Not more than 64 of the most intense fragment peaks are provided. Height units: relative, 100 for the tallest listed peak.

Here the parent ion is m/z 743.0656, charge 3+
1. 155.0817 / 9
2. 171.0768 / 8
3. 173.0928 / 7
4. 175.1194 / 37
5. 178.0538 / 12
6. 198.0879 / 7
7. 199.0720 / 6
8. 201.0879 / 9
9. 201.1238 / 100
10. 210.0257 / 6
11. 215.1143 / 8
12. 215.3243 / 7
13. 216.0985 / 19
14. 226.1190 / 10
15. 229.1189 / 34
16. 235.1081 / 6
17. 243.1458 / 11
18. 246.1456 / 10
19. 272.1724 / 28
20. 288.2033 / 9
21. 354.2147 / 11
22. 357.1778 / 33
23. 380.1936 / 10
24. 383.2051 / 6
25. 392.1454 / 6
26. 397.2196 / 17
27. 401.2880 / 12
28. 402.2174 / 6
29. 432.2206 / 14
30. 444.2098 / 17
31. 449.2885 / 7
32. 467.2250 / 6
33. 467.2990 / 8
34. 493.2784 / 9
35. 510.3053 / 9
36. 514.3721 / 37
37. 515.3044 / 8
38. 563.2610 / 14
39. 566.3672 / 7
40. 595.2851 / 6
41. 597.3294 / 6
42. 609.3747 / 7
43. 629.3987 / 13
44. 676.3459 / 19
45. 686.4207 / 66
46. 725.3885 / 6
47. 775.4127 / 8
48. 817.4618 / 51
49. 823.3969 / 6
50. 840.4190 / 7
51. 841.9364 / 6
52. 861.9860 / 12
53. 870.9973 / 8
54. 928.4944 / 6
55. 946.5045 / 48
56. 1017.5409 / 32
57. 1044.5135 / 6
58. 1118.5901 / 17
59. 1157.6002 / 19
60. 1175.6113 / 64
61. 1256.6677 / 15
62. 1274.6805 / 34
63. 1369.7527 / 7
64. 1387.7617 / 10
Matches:
1) DIQSPGAK[+43.0058]IVGTAEMGDIILR	0.90
Mods: carbamylation on K8 | Formula: C95H163N27O32S | Calculated monoisotopic mass: 2226.1678 Da | Precursor mass error: +3.2 ppm | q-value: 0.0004 | Residues whose order the peaks leave open: D1-I2, P5-K8
Ions assigned:
1. 155.0817 / 9 (internal PG)
2. 171.0768 / 8 (?)
3. 173.0928 / 7 (internal TA)
4. 175.1194 / 37 (y1)
5. 178.0538 / 12 (?)
6. 198.0879 / 7 (internal QS-H2O)
7. 199.0720 / 6 (?)
8. 201.0879 / 9 (internal AE)
9. 201.1238 / 100 (a2)
10. 210.0257 / 6 (?)
11. 215.1143 / 8 (?)
12. 215.3243 / 7 (?)
13. 216.0985 / 19 (internal QS)
14. 226.1190 / 10 (internal PGA)
15. 229.1189 / 34 (b2)
16. 235.1081 / 6 (?)
17. 243.1458 / 11 (internal AK[+43.0058])
18. 246.1456 / 10 (?)
19. 272.1724 / 28 (?)
20. 288.2033 / 9 (y2)
21. 354.2147 / 11 (?)
22. 357.1778 / 33 (b3)
23. 380.1936 / 10 (?)
24. 383.2051 / 6 (?)
25. 392.1454 / 6 (?)
26. 397.2196 / 17 (internal PGAK[+43.0058])
27. 401.2880 / 12 (y3)
28. 402.2174 / 6 (?)
29. 432.2206 / 14 (?)
30. 444.2098 / 17 (b4)
31. 449.2885 / 7 (?)
32. 467.2250 / 6 (?)
33. 467.2990 / 8 (?)
34. 493.2784 / 9 (?)
35. 510.3053 / 9 (internal PGAK[+43.0058]I)
36. 514.3721 / 37 (y4)
37. 515.3044 / 8 (?)
38. 563.2610 / 14 (?)
39. 566.3672 / 7 (?)
40. 595.2851 / 6 (?)
41. 597.3294 / 6 (?)
42. 609.3747 / 7 (internal PGAK[+43.0058]IV)
43. 629.3987 / 13 (y5)
44. 676.3459 / 19 (?)
45. 686.4207 / 66 (y6)
46. 725.3885 / 6 (?)
47. 775.4127 / 8 (?)
48. 817.4618 / 51 (y7)
49. 823.3969 / 6 (b8-NH3)
50. 840.4190 / 7 (b8)
51. 841.9364 / 6 (?)
52. 861.9860 / 12 (?)
53. 870.9973 / 8 (?)
54. 928.4944 / 6 (y8-H2O)
55. 946.5045 / 48 (y8)
56. 1017.5409 / 32 (y9)
57. 1044.5135 / 6 (?)
58. 1118.5901 / 17 (y10)
59. 1157.6002 / 19 (y11-H2O)
60. 1175.6113 / 64 (y11)
61. 1256.6677 / 15 (y12-H2O)
62. 1274.6805 / 34 (y12)
63. 1369.7527 / 7 (y13-H2O)
64. 1387.7617 / 10 (y13)

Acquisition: organism=Candidatus Nitrospira inopinata. Enzyme used for proteolysis: trypsin. Instrument: Q Exactive HF; fragmentation: HCD.